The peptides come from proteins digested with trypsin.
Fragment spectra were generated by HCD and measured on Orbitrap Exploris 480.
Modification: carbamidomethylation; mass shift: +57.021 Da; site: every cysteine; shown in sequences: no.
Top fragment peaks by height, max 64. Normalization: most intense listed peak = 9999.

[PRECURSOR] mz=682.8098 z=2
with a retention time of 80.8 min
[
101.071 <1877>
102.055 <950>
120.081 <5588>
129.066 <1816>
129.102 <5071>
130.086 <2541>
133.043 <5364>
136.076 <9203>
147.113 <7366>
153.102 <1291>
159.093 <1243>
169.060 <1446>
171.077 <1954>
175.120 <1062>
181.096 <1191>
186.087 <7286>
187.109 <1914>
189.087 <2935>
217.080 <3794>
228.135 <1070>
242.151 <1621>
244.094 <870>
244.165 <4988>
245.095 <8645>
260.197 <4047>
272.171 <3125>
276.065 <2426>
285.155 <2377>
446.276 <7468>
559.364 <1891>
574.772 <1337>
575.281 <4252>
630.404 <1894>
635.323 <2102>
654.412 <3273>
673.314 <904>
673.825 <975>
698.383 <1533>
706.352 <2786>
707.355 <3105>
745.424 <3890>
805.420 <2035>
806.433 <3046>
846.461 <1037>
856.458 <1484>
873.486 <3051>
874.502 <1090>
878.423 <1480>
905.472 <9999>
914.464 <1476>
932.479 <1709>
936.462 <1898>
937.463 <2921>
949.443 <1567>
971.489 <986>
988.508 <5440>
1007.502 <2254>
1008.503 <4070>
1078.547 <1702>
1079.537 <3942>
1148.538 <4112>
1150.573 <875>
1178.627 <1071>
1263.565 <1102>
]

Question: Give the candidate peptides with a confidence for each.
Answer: TDCDQDAIWLK
Estimated confidence: 99%

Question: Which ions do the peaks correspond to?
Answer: 101.071 is Imm-Q, 129.102 is y1-H2O, 130.086 is y1-NH3, 133.043 is Imm-C(cam), 147.113 is y1, 159.093 is Imm-W, 189.087 is a2, 217.080 is b2, 260.197 is y2, 446.276 is y3, 559.364 is y4, 574.772 is y9++, 745.424 is y6, 856.458 is y7-NH3, 873.486 is y7, 971.489 is y8-NH3, 988.508 is y8, 1148.538 is y9, 1263.565 is y10
Probably co-isolated: GQVAAMVAAYEPR/2 at m/z 681.85, with 175.120 is y1, 186.087 is b2, 272.171 is y2, 285.155 is b3, 706.352 is y6, 805.420 is y7, 936.462 is y8, 1007.502 is y9